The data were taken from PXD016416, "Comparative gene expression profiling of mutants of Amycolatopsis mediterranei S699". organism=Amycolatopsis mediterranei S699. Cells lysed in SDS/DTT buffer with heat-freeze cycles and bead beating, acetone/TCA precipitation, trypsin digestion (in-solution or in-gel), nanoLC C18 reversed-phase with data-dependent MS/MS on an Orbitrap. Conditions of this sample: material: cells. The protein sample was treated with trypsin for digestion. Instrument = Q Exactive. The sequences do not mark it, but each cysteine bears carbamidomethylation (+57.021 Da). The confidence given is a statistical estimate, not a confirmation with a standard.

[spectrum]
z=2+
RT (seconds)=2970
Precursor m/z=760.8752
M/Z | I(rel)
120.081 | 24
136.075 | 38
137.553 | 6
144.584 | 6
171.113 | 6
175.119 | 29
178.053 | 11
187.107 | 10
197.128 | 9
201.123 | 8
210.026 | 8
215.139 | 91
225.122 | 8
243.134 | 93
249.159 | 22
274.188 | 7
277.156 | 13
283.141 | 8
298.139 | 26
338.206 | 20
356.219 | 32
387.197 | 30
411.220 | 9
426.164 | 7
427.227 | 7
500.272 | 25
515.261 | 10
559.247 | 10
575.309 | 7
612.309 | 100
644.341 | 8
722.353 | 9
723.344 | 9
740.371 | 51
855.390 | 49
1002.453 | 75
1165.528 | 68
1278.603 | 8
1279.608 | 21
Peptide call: EIIYFDQPGAPDR - 99%
Modifications: none | Chemical formula: C69H101N17O22 | Precursor mass error: +3.4 ppm | Bonds covered: 9 of 12 | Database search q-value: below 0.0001 | Source protein: Galactose-1-phosphate uridylyltransferase (RAM_42780, A0A9R0UDQ2) | Protein positions: 13-25 | Organism: Amycolatopsis mediterranei
Fragment ions:
175.119: y1
387.197: y3
515.261: y5
612.309: y6
740.371: y7
855.390: y8
1002.453: y9
1165.528: y10
1278.603: y11
243.134: b2
356.219: b3
722.353: y7-H2O
723.344: y7-NH3
225.122: b2-H2O
338.206: b3-H2O
215.139: a2
249.159: internal IY-CO
277.156: internal IY
283.141: internal QPG
426.164: internal YFD
120.081: imm(F)
136.075: imm(Y)